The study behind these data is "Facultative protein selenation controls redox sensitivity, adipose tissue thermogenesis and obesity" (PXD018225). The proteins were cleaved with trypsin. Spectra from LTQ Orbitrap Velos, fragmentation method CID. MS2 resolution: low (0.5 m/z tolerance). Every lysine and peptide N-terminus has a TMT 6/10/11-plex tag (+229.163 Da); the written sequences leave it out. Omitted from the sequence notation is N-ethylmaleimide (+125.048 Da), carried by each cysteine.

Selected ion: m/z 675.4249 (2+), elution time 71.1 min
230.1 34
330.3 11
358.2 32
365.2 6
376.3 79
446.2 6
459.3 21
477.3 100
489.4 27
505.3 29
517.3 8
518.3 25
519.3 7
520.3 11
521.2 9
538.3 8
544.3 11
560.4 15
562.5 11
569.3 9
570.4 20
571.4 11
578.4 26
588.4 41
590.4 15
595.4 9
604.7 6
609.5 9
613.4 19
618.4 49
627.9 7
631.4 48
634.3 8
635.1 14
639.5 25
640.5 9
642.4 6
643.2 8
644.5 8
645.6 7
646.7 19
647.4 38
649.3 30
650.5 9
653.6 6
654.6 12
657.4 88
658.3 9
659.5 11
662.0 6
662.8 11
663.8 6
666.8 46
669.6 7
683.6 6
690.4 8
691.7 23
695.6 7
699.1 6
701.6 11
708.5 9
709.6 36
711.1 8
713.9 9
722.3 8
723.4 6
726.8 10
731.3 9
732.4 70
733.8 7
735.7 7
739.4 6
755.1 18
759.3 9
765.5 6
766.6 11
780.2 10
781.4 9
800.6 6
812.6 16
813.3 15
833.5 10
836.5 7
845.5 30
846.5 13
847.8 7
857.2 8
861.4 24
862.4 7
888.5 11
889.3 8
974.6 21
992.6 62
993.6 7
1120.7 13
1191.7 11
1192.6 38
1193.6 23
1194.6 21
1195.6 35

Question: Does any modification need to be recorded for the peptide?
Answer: None to report.

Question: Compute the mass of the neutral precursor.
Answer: From (m/z − 1.00728) × 2 we get 1348.835 Da.

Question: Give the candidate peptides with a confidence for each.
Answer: {"QFLGWLK": 0.90}

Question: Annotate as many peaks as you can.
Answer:
* 330.3 = a1
* 358.2 = b1
* 376.3 = y1
* 477.3 = a2
* 489.4 = y2
* 505.3 = b2
* 590.4 = a3
* 618.4 = b3
* 657.4 = y3-H2O or b4-H2O
* 666.8 = parent-H2O++
* 732.4 = y4
* 833.5 = a5
* 845.5 = y5
* 846.5 = y5 M+1
* 861.4 = b5
* 862.4 = b5 M+1
* 974.6 = b6
* 992.6 = y6
* 993.6 = y6 M+1

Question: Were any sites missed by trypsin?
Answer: Zero.

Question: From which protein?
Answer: Cytokine receptor-like factor 1 (Crlf1, Q9JM58), residues 372 to 378.

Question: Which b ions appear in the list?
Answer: b1, b2, b3, b5 and b6.

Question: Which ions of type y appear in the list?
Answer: y1, y2, y4, y5 and y6.